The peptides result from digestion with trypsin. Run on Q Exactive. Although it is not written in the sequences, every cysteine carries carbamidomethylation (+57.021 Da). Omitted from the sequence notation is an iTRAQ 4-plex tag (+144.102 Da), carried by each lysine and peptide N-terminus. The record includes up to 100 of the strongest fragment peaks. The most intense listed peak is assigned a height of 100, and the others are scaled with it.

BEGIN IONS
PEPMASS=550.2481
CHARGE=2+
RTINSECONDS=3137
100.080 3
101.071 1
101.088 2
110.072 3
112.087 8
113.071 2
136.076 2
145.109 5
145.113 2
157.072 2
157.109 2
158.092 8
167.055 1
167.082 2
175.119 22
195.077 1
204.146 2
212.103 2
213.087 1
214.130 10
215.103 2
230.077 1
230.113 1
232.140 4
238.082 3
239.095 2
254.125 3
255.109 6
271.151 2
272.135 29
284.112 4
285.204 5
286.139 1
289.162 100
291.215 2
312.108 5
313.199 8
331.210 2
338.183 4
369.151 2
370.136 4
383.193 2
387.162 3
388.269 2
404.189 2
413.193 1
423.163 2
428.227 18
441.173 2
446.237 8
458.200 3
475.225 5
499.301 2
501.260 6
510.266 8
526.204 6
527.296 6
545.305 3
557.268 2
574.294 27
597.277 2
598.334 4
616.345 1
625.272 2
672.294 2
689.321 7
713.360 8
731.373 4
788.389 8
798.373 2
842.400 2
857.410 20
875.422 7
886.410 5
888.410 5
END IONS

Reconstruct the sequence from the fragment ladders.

For the precursor at m/z 550.2481 in charge state 2+, the neutral mass is 1098.482 Da.

Reading from the C-terminal end, the y series starts at water plus a proton (19.018):
y1 175.119: +156.101 = R
y2 289.162: +114.043 = N
y3 404.189: +115.027 = D
y4 475.225: +71.036 = A
y5 574.294: +99.069 = V
y6 689.321: +115.027 = D
y7 788.389: +99.068 = V
Subtracting the last y ion from MH+: 311.10 = S(+79.97) with the terminal +144.10

b series | from N-terminus | start H+ (1.007):
b1 312.108: +311.101 = S(+79.97) with the terminal +144.10
b3 526.204: +214.096 = a gap consistent with D + V
b4 625.272: +99.068 = V

Answer: the peptide is S[+79.9663]VDVADNR, with calculated mass 1098.483 Da.

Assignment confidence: 0.99
Ion assignments: 175.119 y1, 289.162 y2, 404.189 y3, 475.225 y4, 574.294 y5, 689.321 y6, 788.389 y7, 312.108 b1, 526.204 b3, 625.272 b4, 157.109 y1-H2O, 158.092 y1-NH3, 271.151 y2-H2O, 272.135 y2-NH3, 387.162 y3-NH3, 458.200 y4-NH3, 557.268 y5-NH3, 672.294 y6-NH3, 313.199 b2-H3PO4, 428.227 b3-H3PO4, 527.296 b4-H3PO4, 598.334 b5-H3PO4, 713.360 b6-H3PO4, 284.112 a1, 597.277 a4, 501.260 precursor-H3PO4(2+), 215.103 int. VD, 230.077 int. DN, 286.139 int. DVA, 112.087 R-NH3 immonium, 145.109 tag ion